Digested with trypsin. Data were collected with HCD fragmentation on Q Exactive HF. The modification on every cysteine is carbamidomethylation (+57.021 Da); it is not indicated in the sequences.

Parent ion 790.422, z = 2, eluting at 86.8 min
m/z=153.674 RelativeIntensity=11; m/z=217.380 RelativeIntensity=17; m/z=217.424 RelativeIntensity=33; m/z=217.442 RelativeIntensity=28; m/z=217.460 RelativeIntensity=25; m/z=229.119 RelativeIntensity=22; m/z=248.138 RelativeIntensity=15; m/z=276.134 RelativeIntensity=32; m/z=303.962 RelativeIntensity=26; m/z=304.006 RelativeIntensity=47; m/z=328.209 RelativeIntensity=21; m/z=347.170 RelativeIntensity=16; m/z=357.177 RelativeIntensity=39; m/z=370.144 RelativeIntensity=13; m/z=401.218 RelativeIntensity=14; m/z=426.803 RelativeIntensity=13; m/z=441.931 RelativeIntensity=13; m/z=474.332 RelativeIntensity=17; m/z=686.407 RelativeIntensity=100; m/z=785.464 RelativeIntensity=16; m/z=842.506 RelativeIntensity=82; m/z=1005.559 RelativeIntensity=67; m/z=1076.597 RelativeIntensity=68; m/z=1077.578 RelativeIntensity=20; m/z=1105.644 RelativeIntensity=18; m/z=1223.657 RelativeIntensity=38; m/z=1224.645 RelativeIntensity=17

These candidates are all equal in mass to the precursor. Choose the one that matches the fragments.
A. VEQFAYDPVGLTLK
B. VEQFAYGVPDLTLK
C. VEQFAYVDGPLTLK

B, which is VEQFAYGVPDLTLK. Matched b and y ions per candidate: 7 for A, 9 for B and 7 for C.

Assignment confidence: 99%
Identified fragments:
- 229.119: b2
- 248.138: internal-QF-CO
- 276.134: internal-QF
- 347.170: internal-QFA
- 357.177: b3
- 474.332: y4
- 686.407: y6
- 785.464: y7
- 842.506: y8
- 1005.559: y9
- 1076.597: y10
- 1223.657: y11